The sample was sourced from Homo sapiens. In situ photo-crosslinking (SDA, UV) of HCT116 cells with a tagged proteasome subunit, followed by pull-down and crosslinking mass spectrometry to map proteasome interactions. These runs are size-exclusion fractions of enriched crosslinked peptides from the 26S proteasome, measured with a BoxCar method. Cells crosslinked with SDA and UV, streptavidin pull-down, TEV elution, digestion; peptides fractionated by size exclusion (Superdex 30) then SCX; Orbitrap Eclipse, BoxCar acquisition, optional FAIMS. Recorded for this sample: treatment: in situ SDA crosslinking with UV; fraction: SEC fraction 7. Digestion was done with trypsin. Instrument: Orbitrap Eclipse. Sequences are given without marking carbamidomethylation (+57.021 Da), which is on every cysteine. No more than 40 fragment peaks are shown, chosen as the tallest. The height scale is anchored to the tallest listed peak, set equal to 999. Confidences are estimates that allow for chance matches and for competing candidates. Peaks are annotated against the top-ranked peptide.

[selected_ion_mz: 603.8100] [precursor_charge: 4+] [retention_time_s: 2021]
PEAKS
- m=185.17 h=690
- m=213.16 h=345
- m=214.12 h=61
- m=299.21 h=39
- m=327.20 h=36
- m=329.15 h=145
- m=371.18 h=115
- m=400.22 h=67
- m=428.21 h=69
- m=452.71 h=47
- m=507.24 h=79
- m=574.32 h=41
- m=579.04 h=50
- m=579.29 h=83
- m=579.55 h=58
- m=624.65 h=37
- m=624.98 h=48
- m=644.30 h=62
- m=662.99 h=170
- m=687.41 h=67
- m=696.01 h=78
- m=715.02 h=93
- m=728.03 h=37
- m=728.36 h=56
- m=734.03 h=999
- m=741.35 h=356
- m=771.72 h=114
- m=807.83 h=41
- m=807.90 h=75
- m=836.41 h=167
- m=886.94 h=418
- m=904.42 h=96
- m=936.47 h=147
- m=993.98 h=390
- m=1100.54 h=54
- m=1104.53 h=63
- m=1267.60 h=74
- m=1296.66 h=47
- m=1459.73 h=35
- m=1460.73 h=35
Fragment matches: 507.24 y5, 644.30 y6 +H, 741.35 y7 +P, 371.18 y7++, 904.42 y8 +Y, 452.71 y8++, 1104.53 y10 +SI, 1267.60 y11 +Y, 807.90 y14++ +PHL, 836.41 y15++ +G, 886.94 y16++ +T, 936.47 y17++ +V, 624.65 y17+++, 993.98 y18++ +D, 662.99 y18+++, 696.01 y19+++ +V, 715.02 y20+++ +G, 1100.54 y21++ +G, 734.03 y21+++, 771.72 y22+++ +L, 579.04 y22++++, 213.16 b2 +VL, 327.20 b4 +GG, 185.17 a2, 299.21 a4, 214.12 internal GGV, 329.15 internal GGVD, 579.29 y22++++ iso1, 579.55 y22++++ iso2, 624.98 y17+++ iso1
Peptide call: VLGGVDVTGPHLYSIYPHGSTDK
Certainty: 0.99
Modifications: none
Calculated monoisotopic mass: 2411.2121 Da
Intensity explained: 91%
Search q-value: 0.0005
Source protein: Proteasome subunit beta type-7 (PSMB7, Q99436)
Neutral mass: 2411.211 Da